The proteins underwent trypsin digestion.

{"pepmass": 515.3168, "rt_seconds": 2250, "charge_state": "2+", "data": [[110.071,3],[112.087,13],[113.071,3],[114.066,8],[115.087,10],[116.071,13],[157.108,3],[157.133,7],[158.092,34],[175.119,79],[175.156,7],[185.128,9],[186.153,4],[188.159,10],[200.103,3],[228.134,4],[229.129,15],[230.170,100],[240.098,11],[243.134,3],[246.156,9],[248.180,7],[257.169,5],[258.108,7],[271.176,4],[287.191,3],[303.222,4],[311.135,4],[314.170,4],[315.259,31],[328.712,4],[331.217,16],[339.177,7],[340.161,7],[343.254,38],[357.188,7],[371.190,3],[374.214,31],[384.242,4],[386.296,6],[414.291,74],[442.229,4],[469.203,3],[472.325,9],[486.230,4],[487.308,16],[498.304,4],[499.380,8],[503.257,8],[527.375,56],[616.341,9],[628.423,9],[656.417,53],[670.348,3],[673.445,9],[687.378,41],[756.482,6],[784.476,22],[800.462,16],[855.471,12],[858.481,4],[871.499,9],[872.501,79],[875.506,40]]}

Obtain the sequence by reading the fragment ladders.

Converting the precursor at m/z 515.3168 (2+) to neutral mass gives 1028.619 Da.

y ladder from the C-terminus, baseline water + proton = 19.018:
y1 175.119: +156.101 = R
y2 246.156: +71.037 = A
y3 374.214: +128.058 = Q
y4 503.257: +129.043 = E
y5 616.341: +113.084 = L/I
y6 687.378: +71.037 = A
Spacing between the final y ion and MH+: 342.25 = L/I with the terminal +229.16

b series | from N-terminus | start H+ (1.007):
b1 343.254: +342.247 = L/I with the terminal +229.16
b2 414.291: +71.037 = A
b3 527.375: +113.084 = L/I
b4 656.417: +129.042 = E
b5 784.476: +128.059 = Q
Interval from the last b ion to the full peptide (MH+ less H2O): 227.14 = a gap consistent with A + R, or L/I + N, or Q + V

The match is the peptide (tmt)-IAIEQAR. Its calculated mass is 1028.618 Da. The steps do not tell L from I, so the letters chosen there are not shown by the ladders.

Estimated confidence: high, 98%
Peak identities: 230.170 whole tag | 175.119 y(1) | 414.291 b(2) | 527.375 b(3) | 656.417 b(4) | 687.378 y(6) | 343.254 b(1) | 158.092 y(1)-NH3 | 374.214 y(3) | 315.259 a(1) | 784.476 b(5) | 229.129 y(2)-NH3 | 112.087 imm. R-NH3 | 240.098 int(EQ-H2O) | 616.341 y(5) | 246.156 y(2) | 628.423 a(4) | 185.128 int(AI) | 499.380 a(3) | 503.257 y(4) | 357.188 y(3)-NH3 | 258.108 int(EQ) | 157.133 int(AI-CO) | 756.482 a(5) | 386.296 a(2) | 314.170 int(AIE) | 442.229 int(AIEQ) | 486.230 y(4)-NH3 | 670.348 y(6)-NH3 | 243.134 int(IE) | 200.103 int(QA) | 157.108 y(1)-H2O | 371.190 int(IEQ)